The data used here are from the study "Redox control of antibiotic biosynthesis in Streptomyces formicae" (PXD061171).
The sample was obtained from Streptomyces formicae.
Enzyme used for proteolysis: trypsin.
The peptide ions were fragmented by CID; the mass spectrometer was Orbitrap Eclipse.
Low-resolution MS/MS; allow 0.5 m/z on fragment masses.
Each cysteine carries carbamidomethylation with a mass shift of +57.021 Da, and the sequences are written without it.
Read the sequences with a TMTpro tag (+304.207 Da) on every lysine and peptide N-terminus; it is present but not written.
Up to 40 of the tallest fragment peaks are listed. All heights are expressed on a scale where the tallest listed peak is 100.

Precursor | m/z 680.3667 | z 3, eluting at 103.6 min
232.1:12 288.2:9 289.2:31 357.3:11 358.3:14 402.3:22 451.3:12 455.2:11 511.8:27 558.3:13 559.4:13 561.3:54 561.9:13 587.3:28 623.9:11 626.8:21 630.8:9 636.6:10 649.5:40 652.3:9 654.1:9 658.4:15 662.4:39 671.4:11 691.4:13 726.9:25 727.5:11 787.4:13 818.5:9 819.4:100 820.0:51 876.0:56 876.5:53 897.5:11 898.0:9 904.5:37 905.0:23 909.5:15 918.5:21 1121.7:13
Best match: FATAVDLVMEANAIGGR, probability 99%
Calculated monoisotopic mass: 2038.0842 Da
Bonds covered: 9 of 16
Protein: Argininosuccinate synthase (argG, A0A291QN92)
Residues: 254-270
Organism: Streptomyces formicae
Observed mass: 2038.078 Da
Order not fixed by the main ion series: F1-D6, N12-A13, G16-R17
Fragment annotation: y2 = 232.1, y3 = 289.2, y4 = 402.3, y6 = 587.3, y7 = 658.4, y8 = 787.4, y9 = 918.5, b6 = 909.5, b7++ = 511.8, b8 = 1121.7, b8++ = 561.3, b9++ = 626.8, b10++ = 691.4, b11++ = 726.9, b13++ = 819.4, b14++ = 876.0, b15++ = 904.5, y5-H2O or b6++ = 455.2